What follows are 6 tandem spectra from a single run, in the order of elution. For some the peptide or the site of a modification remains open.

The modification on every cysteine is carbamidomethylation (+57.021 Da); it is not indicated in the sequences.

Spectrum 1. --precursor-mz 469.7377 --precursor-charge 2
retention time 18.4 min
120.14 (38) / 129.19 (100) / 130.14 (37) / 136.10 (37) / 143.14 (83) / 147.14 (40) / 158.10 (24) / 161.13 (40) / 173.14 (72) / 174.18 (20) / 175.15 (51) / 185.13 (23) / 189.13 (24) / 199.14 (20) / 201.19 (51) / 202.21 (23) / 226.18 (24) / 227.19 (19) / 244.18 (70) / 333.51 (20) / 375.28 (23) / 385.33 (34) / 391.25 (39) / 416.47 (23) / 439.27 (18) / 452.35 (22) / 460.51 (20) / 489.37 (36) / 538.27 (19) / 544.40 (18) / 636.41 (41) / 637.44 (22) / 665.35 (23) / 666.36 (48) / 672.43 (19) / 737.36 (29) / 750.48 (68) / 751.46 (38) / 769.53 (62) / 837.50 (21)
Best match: TSNFNSLR
Confidence: very strong
Modified residues: none; Calculated mass: 937.4617 Da; Precursor error: -1.0 ppm; Backbone bonds with an ion: 6 of 7; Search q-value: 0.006; Observed mass: 937.461 Da
Peak labels: imm F at 120.14; y1-NH3+ at 158.10; a2+ at 161.13; y1+ at 175.15; b2+ at 189.13; y3+ at 375.28; y4+ at 489.37; y5+ at 636.41; y5+ iso1 at 637.44; y6+ at 750.48; y6+ iso1 at 751.46; y7+ at 837.50

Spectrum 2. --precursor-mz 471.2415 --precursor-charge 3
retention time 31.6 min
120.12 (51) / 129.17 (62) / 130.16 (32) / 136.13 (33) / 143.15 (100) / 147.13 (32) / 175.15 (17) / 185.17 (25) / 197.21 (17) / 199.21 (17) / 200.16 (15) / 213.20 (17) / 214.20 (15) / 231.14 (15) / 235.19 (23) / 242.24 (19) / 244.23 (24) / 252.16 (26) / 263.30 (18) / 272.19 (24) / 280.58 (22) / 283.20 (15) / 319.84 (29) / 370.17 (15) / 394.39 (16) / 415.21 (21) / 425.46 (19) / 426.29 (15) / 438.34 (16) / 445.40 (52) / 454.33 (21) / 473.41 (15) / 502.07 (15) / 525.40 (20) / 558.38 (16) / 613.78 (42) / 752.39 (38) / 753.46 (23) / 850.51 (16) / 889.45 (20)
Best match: NHYFPDLHQIK
Confidence: very strong
Modified residues: none; Calculated mass: 1410.7044 Da; Precursor error: -1.2 ppm; Backbone bonds with an ion: 6 of 10; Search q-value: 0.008; Protein match: Laminin subunit alpha-1 (A0A913YU16); Observed mass: 1410.703 Da
Peak labels: imm F at 120.12; y1-H2O+ at 129.17; imm Y at 136.13; y1+ at 147.13; b2-NH3+ at 235.19; y2-H2O+ at 242.24; b2+ at 252.16; y4++ at 263.30; y5++ at 319.84; b3+ at 415.21; y4+ at 525.40; y7+ at 850.51

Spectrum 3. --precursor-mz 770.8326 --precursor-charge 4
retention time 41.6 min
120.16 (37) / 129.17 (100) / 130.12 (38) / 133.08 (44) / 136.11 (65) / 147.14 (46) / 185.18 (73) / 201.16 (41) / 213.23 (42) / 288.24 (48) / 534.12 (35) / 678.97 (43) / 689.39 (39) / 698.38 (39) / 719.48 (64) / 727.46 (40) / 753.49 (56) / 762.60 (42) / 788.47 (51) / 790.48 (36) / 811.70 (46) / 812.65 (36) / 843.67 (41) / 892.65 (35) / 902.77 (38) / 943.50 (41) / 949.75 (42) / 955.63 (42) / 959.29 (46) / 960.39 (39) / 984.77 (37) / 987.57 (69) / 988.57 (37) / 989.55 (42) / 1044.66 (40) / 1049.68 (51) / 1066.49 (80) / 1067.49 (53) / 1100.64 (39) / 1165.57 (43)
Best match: unassigned
Observed mass: 3079.301 Da

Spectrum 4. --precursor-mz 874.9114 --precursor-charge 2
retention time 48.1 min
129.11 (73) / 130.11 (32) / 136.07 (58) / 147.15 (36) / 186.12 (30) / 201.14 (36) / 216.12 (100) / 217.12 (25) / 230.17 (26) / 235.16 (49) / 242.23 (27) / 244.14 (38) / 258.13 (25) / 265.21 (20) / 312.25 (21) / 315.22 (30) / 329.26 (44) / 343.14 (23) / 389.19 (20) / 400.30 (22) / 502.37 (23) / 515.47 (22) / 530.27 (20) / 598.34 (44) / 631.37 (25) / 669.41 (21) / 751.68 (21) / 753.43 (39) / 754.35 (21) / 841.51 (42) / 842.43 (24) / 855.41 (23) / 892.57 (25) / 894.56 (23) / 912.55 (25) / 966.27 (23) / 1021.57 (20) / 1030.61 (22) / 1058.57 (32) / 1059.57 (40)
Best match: AECSLEFAPITGNDPK
Confidence: very strong
Modified residues: only the fixed ones; Calculated mass: 1747.8087 Da; Precursor error: -0.3 ppm; Backbone bonds with an ion: 8 of 15; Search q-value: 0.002; Protein match: GOLD domain-containing protein (A0A913XZW1); Observed mass: 1747.808 Da
Peak labels: y1-H2O+ at 129.11; y1+ at 147.15; b2+ at 201.14; y2+ at 244.14; b3-H2O+ at 343.14; y5+ at 530.27; y6+ at 631.37; y8+ at 841.51; y8+ iso1 at 842.43; y9-H2O+ at 894.56; y9+ at 912.55; y10+ at 1059.57

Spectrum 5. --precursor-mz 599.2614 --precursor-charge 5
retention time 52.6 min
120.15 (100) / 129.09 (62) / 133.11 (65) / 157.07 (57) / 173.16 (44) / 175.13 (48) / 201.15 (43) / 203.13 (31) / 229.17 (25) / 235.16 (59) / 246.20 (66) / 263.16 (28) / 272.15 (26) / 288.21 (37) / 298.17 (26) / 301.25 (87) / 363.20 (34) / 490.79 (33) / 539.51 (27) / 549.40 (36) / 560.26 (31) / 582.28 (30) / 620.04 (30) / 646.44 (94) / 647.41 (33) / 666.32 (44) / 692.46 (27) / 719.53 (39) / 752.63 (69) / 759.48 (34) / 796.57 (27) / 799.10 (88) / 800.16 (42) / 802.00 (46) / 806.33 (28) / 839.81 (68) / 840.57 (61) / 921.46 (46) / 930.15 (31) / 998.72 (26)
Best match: SDCIDFVCHFDPFDCPHKTQGQPGK
Confidence: very strong
Modified residues: only the fixed ones; Calculated mass: 2991.2738 Da; Precursor error: -1.1 ppm; Backbone bonds with an ion: 10 of 24; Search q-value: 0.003; Protein match: VWFC domain-containing protein (A0A913X5Q7); Observed mass: 2991.271 Da
Peak labels: imm F at 120.15; y1-H2O+ at 129.09; a2+ at 175.13; b2+ at 203.13; y3+ at 301.25; b3+ at 363.20; y10++ at 539.51; y17+++ at 666.32; y18+++ at 719.53; y19+++ at 752.63; y14++ at 799.10; y21+++ at 839.81; y16++ at 930.15; y17++ at 998.72

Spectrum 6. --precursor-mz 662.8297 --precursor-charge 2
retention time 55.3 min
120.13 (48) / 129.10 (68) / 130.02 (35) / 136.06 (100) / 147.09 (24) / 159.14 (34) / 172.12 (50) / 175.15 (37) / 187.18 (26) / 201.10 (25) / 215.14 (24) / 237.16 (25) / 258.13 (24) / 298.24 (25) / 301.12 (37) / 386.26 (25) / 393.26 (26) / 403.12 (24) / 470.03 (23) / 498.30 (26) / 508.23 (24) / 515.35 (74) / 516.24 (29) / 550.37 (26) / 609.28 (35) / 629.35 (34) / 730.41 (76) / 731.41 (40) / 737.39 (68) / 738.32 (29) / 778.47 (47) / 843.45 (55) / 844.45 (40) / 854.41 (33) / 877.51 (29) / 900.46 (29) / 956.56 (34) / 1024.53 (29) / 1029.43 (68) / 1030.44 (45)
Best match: NGEFVDLFQQK
Confidence: very strong
Modified residues: none; Calculated mass: 1323.6459 Da; Precursor error: -0.8 ppm; Backbone bonds with an ion: 7 of 10; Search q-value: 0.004; Protein match: C2 domain-containing protein (A0A913YG55); Observed mass: 1323.645 Da
Peak labels: imm F at 120.13; y1-H2O+ at 129.10; y1+ at 147.09; b2+ at 172.12; y2-NH3+ at 258.13; b3+ at 301.12; y3-NH3+ at 386.26; y3+ at 403.12; y4+ at 550.37; y6+ at 778.47; y7+ at 877.51; y8+ at 1024.53

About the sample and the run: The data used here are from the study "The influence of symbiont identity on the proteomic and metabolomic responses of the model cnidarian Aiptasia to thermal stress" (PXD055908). Species sampled: Exaiptasia diaphana. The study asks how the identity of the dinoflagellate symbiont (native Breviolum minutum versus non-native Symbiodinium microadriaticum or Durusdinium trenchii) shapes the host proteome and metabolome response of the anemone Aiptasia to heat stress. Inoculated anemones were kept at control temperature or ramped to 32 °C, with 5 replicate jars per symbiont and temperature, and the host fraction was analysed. The sample: material: host tissue fraction (symbionts removed). Proteins were cut into peptides with trypsin. Setup: Orbitrap Fusion Lumos, HCD. Low-resolution MS/MS; allow 0.5 m/z on fragment masses.